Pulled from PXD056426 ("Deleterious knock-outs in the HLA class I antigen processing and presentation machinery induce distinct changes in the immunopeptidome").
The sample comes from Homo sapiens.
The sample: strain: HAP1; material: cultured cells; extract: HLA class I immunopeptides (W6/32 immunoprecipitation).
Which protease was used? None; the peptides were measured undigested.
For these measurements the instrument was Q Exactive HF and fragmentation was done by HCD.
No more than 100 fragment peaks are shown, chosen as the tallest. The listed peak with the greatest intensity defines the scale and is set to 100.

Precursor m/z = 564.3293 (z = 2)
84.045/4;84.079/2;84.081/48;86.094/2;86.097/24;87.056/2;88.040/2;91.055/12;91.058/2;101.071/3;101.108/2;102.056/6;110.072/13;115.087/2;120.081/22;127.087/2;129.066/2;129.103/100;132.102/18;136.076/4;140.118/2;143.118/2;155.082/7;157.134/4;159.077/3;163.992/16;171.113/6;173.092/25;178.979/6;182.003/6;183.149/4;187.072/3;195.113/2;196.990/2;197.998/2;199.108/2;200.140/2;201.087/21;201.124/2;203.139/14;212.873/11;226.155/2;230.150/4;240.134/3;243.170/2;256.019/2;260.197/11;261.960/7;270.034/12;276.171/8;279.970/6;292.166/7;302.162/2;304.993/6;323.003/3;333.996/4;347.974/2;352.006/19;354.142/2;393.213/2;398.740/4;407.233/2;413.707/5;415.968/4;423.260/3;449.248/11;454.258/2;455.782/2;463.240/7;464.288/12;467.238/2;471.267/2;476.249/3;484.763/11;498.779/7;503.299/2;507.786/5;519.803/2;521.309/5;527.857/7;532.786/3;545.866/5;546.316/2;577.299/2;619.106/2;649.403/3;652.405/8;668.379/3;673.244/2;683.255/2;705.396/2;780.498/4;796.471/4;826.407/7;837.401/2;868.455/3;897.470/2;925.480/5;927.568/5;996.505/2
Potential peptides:
- AEFKTKYKL [high]
Mods: none; Formula: C54H86N12O14; Explained intensity: 36%; Bond coverage: 7 of 8; From protein: Heat shock protein 105 kDa (HSPH1, Q92598); Location: 246-254; Organism: Homo sapiens; Neutral mass: 1126.644 Da; Stretches of unproven order: A1-E2
Fragment ions: 84.08 immonium K-17; 173.09 a(2); 86.10 immonium L/I; 120.08 immonium F; 201.09 b(2); 132.10 y(1); 464.29 y(7)(2+); 260.20 y(2); 652.41 y(5); 498.78 b(8)(2+); 102.06 immonium E; 927.57 y(7); 521.31 int KTKY; 780.50 y(6); 136.08 immonium Y; 84.05 immonium E-18; 868.46 b(7); 423.26 y(3); 476.25 b(4); 519.80 y(8)-18(2+); 577.30 b(5); 243.17 y(2)-17; 101.11 immonium K; 393.21 int TKY; 705.40 b(6)